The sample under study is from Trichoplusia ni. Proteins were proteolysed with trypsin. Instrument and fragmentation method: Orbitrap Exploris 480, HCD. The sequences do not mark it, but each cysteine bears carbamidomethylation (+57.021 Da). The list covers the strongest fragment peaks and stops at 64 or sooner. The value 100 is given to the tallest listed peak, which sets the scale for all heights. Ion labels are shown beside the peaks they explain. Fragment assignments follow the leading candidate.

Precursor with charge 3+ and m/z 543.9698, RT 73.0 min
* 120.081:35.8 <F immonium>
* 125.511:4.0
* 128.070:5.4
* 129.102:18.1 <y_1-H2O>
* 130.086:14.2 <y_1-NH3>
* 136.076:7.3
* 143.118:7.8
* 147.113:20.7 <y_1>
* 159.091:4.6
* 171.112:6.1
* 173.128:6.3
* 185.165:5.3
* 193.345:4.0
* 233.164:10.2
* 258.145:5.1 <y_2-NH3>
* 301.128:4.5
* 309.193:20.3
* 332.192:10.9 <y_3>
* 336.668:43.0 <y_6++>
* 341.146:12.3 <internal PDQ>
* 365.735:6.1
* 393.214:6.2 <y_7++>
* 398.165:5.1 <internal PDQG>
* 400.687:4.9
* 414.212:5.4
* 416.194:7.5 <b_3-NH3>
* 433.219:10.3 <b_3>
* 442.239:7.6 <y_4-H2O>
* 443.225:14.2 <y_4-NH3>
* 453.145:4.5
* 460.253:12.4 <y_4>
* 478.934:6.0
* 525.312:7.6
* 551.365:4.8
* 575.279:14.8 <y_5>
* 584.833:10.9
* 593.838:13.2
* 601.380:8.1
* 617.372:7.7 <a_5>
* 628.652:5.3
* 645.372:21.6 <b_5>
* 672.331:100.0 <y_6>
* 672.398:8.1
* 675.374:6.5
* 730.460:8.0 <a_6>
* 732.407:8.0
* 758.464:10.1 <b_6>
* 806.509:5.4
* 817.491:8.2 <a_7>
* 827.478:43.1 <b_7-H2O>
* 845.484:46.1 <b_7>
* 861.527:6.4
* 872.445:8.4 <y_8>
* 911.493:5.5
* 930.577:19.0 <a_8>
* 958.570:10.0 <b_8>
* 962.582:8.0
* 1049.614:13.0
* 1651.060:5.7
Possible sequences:
1. FERVLISLPDQGQK, 0.99
Chemical formula: C73H120N20O22
Error: -0.6 ppm
Matched intensity: 69%
Backbone bonds with an ion: 9 of 13
Precursor neutral mass: 1628.888 Da
Stretches of unproven order: F1-R3, V4-L5, G12-Q13